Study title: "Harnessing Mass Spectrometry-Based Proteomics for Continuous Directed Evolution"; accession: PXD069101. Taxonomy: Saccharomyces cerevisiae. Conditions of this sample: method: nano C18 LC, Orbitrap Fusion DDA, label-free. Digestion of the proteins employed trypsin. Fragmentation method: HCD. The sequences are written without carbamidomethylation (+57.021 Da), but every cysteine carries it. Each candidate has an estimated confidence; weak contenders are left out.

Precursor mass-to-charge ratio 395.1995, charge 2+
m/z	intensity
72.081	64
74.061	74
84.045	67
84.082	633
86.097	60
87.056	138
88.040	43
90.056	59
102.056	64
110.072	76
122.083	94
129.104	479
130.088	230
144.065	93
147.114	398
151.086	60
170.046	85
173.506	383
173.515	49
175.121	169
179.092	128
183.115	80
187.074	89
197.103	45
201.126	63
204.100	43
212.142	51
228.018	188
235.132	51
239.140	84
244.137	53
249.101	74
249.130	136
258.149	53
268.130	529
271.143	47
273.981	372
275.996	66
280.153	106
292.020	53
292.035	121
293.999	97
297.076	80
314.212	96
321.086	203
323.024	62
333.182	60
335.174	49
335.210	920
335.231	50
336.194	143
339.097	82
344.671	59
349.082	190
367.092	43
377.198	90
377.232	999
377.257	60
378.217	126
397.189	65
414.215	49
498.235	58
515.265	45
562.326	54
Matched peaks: no ion series assigned
Leading candidate: no reliable match